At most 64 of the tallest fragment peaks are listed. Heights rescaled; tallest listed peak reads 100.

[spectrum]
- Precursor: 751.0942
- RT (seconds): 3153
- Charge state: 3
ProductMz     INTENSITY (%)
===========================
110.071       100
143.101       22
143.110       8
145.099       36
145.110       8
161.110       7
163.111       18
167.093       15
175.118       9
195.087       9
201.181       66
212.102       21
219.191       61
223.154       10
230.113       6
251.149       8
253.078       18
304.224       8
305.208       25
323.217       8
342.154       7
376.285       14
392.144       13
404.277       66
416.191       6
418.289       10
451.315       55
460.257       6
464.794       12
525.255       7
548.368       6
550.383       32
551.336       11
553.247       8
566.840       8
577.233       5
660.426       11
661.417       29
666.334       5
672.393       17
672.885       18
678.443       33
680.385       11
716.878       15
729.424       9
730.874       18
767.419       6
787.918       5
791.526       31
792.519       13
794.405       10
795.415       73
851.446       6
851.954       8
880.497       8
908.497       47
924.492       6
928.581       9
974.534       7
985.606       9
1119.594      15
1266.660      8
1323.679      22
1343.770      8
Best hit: [+304.2054]-VFEDLPNFGHIQVK[+304.2054] (99%)
PTMs: an iTRAQ 8-plex tag on the N-terminus and an iTRAQ 8-plex tag on K14
Precursor mass error: -0.6 ppm
Intensity explained: 65%
Bond coverage: 11 of 13
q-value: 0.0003
Neutral mass: 2250.261 Da
Peak assignments: 110.071 = imm. H, 795.415 = b4, 404.277 = b1, 451.315 = y1, 908.497 = b5, 678.443 = y3, 550.383 = y2, 791.526 = y4, 661.417 = y3-NH3, 305.208 = whole tag, 1323.679 = b9, 212.102 = int. PN, 730.874 = b10 2+, 672.393 = y9 2+, 167.093 = int. GH-CO, 1119.594 = b7, 376.285 = a1, 392.144 = int. FED, 464.794 = y5 2+, 680.385 = b3, 223.154 = int. HI-CO, 195.087 = int. GH, 985.606 = y6, 928.581 = y5, 251.149 = int. HI, 553.247 = int. PNFGH, 851.954 = b12 2+ M+1, 1343.770 = y9, 1266.660 = b8, 566.840 = y7 2+, 342.154 = int. FGH, 851.446 = b12 2+, 924.492 = y13 2+, 416.191 = int. PNFG, 767.419 = a4, 666.334 = int. PNFGHI

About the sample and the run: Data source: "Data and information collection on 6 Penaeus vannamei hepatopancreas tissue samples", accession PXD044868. organism=Penaeus vannamei. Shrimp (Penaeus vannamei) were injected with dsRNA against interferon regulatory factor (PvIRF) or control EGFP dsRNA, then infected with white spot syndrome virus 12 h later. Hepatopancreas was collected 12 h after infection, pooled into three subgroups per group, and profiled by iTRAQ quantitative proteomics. enzyme=trypsin. Run on Q Exactive HF.